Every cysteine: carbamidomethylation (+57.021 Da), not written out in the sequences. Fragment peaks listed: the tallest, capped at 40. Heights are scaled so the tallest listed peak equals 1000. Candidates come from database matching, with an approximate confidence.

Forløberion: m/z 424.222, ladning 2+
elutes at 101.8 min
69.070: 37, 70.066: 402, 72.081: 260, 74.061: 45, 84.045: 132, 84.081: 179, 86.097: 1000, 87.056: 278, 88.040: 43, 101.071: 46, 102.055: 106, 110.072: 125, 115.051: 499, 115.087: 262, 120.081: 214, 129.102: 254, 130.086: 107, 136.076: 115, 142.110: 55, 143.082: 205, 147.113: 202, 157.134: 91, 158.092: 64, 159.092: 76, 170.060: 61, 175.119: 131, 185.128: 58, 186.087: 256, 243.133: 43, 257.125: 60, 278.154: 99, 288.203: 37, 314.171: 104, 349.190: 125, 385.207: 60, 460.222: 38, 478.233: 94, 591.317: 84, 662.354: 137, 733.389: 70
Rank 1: (carb)-AAALEAMK, 99%
Mods: carbamylation on the N-terminus | Formula: C35H62N10O12S | Explained intensity: 74% | Protein match: Stress-induced-phosphoprotein 1 (STIP1, P31948) | Protein's organism: Homo sapiens | Stretches of unproven order: none
Fragment ions:
69.070: 37 [n/a], 70.066: 402 [n/a], 72.081: 260 [n/a], 74.061: 45 [n/a], 84.045: 132 [Imm-E-H2O], 84.081: 179 [Imm-K-NH3], 86.097: 1000 [Imm-L/I], 87.056: 278 [a1], 88.040: 43 [n/a], 101.071: 46 [n/a], 102.055: 106 [Imm-E], 110.072: 125 [n/a], 115.051: 499 [b1], 115.087: 262 [internal AA-CO], 120.081: 214 [n/a], 129.102: 254 [y1-H2O], 130.086: 107 [y1-NH3], 136.076: 115 [n/a], 142.110: 55 [n/a], 143.082: 205 [internal AA], 147.113: 202 [y1], 157.134: 91 [internal AL-CO], 158.092: 64 [a2], 159.092: 76 [n/a], 170.060: 61 [n/a], 175.119: 131 [n/a], 185.128: 58 [internal AL], 186.087: 256 [b2], 243.133: 43 [internal LE], 257.125: 60 [b3], 278.154: 99 [y2], 288.203: 37 [n/a], 314.171: 104 [internal ALE], 349.190: 125 [y3], 385.207: 60 [internal AALE], 460.222: 38 [y4-H2O], 478.233: 94 [y4], 591.317: 84 [y5], 662.354: 137 [y6], 733.389: 70 [y7]

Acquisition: Origin (species): Homo sapiens. For digestion, trypsin was used. Frag. method: HCD.